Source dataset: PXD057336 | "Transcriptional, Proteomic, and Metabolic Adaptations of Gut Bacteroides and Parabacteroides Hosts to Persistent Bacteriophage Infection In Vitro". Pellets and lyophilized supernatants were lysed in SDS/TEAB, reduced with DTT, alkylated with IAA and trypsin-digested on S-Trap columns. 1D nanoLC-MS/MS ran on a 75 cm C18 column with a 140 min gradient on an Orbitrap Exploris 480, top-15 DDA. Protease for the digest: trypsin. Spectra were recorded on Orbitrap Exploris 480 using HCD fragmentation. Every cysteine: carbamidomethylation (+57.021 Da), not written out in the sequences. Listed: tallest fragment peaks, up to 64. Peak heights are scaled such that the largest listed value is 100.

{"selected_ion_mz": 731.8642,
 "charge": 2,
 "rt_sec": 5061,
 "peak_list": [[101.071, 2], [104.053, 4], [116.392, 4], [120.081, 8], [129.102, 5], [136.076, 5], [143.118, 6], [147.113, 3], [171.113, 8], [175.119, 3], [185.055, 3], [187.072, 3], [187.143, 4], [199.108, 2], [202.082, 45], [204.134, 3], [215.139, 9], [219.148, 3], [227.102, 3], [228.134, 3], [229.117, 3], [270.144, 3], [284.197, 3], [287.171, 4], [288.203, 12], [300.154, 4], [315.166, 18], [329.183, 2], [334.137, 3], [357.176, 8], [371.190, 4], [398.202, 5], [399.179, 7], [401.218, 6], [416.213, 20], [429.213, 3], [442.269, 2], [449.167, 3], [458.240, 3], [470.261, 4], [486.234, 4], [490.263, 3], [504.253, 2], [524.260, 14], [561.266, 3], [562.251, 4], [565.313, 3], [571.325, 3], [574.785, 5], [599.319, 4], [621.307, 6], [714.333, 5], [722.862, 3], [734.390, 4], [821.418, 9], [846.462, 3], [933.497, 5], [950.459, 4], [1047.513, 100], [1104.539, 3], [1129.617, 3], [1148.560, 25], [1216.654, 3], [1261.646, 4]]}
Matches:
1. SNITPESIMSDLR: 99%
Modifications: none
Formula: C60H103N17O23S
Calculated monoisotopic mass: 1461.7133 Da
Matched intensity: 70%
Cleavages seen: 10 of 12
Protein match: Fructose-1,6-bisphosphatase class 3 (fbp, A0A139KYY2)
Position in protein: 2-14
Taxon: Bacteroides intestinalis
Fragment ions: 1047.51 y9 | 202.08 b2 | 1148.56 y10 | 416.21 b4 | 315.17 b3 | 524.26 y9 2+ | 288.20 y2 | 821.42 y7 | 215.14 internal-IT | 171.11 internal-TP-CO | 621.31 y5 | 574.79 y10 2+ | 398.20 b4-H2O | 950.46 y8 | 734.39 y6 | 287.17 a3 | 1261.65 y11 | 104.05 immonium M | 187.14 internal-IT-CO | 228.13 internal-NI | 229.12 internal-DL | 722.86 prec-H2O 2+ | 490.26 y4 | 175.12 y1 | 185.06 b2-NH3 | 227.10 internal-PE | 329.18 internal-NIT | 199.11 internal-TP